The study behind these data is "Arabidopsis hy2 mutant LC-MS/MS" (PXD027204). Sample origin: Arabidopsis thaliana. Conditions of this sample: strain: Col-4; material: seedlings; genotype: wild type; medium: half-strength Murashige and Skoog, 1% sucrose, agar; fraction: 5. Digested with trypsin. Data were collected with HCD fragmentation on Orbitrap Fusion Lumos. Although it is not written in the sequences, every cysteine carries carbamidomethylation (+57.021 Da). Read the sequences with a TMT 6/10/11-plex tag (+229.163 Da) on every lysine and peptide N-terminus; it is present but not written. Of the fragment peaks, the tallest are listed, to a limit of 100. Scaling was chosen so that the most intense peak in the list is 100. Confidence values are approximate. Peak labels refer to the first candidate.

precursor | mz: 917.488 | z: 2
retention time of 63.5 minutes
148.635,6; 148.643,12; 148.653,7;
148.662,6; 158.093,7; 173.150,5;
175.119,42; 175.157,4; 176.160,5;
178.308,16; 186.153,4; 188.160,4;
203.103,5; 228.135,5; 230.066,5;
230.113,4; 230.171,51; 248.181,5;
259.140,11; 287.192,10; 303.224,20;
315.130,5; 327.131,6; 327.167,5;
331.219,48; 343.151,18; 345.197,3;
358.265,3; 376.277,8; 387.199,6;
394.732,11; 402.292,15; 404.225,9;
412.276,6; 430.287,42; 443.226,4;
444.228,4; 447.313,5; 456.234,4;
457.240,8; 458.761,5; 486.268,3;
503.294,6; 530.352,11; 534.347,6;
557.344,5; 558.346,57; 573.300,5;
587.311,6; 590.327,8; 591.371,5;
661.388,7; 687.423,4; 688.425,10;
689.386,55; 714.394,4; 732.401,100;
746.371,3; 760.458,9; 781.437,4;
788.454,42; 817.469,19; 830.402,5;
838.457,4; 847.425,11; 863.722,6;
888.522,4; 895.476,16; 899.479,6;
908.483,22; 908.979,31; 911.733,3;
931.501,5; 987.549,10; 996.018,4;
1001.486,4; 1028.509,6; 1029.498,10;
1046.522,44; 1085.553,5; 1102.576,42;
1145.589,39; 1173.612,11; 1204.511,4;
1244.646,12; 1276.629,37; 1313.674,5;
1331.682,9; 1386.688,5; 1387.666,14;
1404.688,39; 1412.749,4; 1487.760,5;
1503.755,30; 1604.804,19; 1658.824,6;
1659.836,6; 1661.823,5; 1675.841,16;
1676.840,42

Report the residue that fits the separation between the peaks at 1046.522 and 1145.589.
Difference 99.067, in line with valine (V) (residue mass 99.068).

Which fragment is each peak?
732.401 is y8; 558.346 is b3; 689.386 is b4; 230.171 is cleaved tag; 331.219 is b1; 1046.522 is y11; 430.287 is b2; 788.454 is b5; 1102.576 is b8; 175.119 is y1; 1145.589 is y12; 1404.688 is y14; 1276.629 is y13; 908.979 is parent-NH3(2+); 1503.755 is y15; 908.483 is parent-H2O(2+); 303.224 is a1; 402.292 is a2; 1387.666 is y14-NH3; 1244.646 is b10; 530.352 is a3; 847.425 is y9; 1173.612 is b9; 259.140 is y2-NH3; 987.549 is b7; 1029.498 is y11-NH3; 760.458 is a5; 404.225 is y4; 1331.682 is b11; 590.327 is y6; 661.388 is a4; 158.093 is y1-NH3; 387.199 is y4-NH3; 899.479 is b6-NH3; 503.294 is y5; 1028.509 is y11-H2O; 412.276 is b2-H2O; 1487.760 is b13; 315.130 is int(QAD); 830.402 is y9-NH3; 1313.674 is b11-H2O; 228.135 is int(VQ); 1085.553 is b8-NH3; 1386.688 is y14-H2O; 573.300 is y12(2+); 1412.749 is b12-H2O; 714.394 is y8-H2O; 230.113 is int(AAS); 486.268 is y5-NH3

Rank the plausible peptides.
TVQMVQADAASVGATR
Confidence in the match: 0.99
Runners-up: -

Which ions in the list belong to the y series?
y1, y4, y5, y6, y8, y9, y11, y12, y13, y14 and y15.

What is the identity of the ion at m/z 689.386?
What appears at m/z 689.386 is b4, namely the first 4 residues (TVQM), charge 1+.

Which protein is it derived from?
Cell division protein FtsZ homolog 2-1, chloroplastic (FTSZ2-1, O82533), residues 434 to 449; the same sequence is also encoded elsewhere (other genes: 1).

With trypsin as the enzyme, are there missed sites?
Missed cleavages: none.